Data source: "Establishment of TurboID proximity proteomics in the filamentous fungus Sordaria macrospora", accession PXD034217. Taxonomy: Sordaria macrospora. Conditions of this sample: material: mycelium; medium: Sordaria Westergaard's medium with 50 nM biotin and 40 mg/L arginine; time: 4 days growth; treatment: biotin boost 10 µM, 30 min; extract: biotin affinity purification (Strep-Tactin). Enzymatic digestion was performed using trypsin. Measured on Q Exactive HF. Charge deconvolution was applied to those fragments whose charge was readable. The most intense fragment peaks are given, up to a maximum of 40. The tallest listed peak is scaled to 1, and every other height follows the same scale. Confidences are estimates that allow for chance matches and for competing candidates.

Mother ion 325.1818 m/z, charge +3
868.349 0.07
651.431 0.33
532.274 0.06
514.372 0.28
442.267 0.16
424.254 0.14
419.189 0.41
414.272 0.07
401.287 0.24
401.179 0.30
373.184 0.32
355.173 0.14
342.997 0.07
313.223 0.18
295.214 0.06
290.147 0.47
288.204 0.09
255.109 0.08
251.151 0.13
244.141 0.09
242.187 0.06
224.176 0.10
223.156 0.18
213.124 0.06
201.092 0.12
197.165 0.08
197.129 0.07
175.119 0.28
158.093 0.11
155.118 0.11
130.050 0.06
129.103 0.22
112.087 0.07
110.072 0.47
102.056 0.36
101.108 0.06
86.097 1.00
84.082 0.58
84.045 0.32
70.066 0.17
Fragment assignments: y1 +R (175.119) | y2 +S(fo) (290.147) | y3 +E (419.189) | y4 +L (532.274) | b2 +KL (242.187) | b3 +A (313.223) | b4 +E (442.267) | y1-NH3 (158.093) | y3-H2O (401.179) | y3-H2O(2+) (201.092) | b2-H2O (224.176) | b3-H2O (295.214) | b4-H2O (424.254) | b4-NH3(2+) (213.124) | a1 (101.108) | a4 (414.272) | imm(E-H2O) (84.045) | imm(K-NH3) (84.082) | imm(L/I) (86.097) | imm(E) (102.056) | imm(R-NH3) (112.087)
Sequence: KLAELES(fo)R
Chance of being right: 0.90
Mods: formylation on S7
Calculated mass: 972.5240 Da
Precursor mass error: -0.5 ppm
Explained intensity: 61%
Source protein: Biotin carboxylase (SMACR_09567, A0A8S8ZG96)
Residues: 1003-1010